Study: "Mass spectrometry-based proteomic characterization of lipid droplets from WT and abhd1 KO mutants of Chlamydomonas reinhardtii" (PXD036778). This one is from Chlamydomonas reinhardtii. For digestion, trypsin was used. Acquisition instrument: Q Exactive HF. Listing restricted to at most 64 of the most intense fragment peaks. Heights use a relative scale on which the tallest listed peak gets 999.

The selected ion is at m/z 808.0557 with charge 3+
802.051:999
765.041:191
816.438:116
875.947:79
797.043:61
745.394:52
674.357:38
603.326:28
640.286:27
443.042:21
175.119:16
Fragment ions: y1 at 175.119, y6 at 603.326, y7 at 674.357, y8 at 745.394, y9 at 816.438, y17(2+) at 875.947, y21(3+) at 765.041, b10(2+) at 640.286, parent-18(3+) at 802.051
Proposed sequence: EREQEGHRQEQQAAAAAAASQR
Confidence in the match: strong
Could also be: none
Modified residues: none
Molecular formula: C95H156N38O37
Theoretical neutral mass: 2421.1494 Da
Precursor mass error: -1.7 ppm
Backbone bonds with an ion: 8 of 21
Protein match: AB hydrolase-1 domain-containing protein (CHLRE_06g278119v5, A0A2K3DNW7)
Position in protein: 213-234
Species: Chlamydomonas reinhardtii
Neutral mass: 2421.145 Da
Order not fixed by the main ion series: R2-E5, G6-E10, Q11-A13, A17-Q21